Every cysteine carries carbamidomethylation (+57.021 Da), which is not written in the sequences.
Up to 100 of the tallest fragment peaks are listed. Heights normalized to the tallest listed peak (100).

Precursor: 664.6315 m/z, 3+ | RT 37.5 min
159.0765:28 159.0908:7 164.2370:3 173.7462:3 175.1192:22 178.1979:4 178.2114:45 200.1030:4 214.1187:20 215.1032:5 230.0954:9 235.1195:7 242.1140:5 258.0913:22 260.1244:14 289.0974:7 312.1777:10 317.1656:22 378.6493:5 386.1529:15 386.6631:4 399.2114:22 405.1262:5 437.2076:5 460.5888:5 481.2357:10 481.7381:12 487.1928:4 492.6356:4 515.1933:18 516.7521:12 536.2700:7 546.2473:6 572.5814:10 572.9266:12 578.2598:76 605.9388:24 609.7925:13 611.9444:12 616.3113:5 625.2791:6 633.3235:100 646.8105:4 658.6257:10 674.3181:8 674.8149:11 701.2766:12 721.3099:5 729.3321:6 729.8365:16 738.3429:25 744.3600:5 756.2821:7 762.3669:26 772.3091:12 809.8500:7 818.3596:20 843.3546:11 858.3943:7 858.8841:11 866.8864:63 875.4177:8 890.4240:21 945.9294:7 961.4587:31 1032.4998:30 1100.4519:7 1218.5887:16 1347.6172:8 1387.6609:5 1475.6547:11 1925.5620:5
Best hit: TGTPCQEWAAQEPHSHR [0.99]
Formula: C83H122N28O28S
Explained intensity: 76%
Backbone bonds with an ion: 16 of 16
Peak labels: y5 (633.3235), y14(3+) (578.2598), y14(2+) (866.8864), y8 (961.4587), y9 (1032.4998), b2 (159.0765), y6 (762.3669), y12(2+) (738.3429), y5(2+) (317.1656), y3 (399.2114), y1 (175.1192), int PC (258.0913), y7 (890.4240), y13(2+) (818.3596), int PCQE (515.1933), y10 (1218.5887), y12-NH3(2+) (729.8365), int PCQ (386.1529), b3 (260.1244), y10(2+) (609.7925), int PCQEWA (772.3091), y9(2+) (516.7521), y8(2+) iso1 (481.7381), y15(3+) (611.9444), int PCQEW (701.2766), y11(2+) iso1 (674.8149), precursor-H2O(3+) (658.6257), y8(2+) (481.2357), y2 (312.1777), int PC-CO (230.0954), y11 (1347.6172), y11(2+) (674.3181), int PH (235.1195), Imm-W (159.0908), y16(2+) (945.9294), y13-NH3(2+) (809.8500), y4 (536.2700), int CQ (289.0974), y12-H2O(2+) (729.3321), y6-H2O (744.3600), y7-NH3(2+) (437.2076), b3-H2O (242.1140), int AQ (200.1030)

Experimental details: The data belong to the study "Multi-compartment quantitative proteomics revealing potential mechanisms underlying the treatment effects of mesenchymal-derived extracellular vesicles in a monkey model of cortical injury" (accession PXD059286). Sample origin: Macaca mulatta. Conditions of this sample: material: depleted plasma; health: cortical injury of primary motor cortex; time: 14 days after injury (before second infusion). The proteins were cleaved with trypsin. The mass spectrometer used was Orbitrap Fusion Lumos, with HCD as the fragmentation method.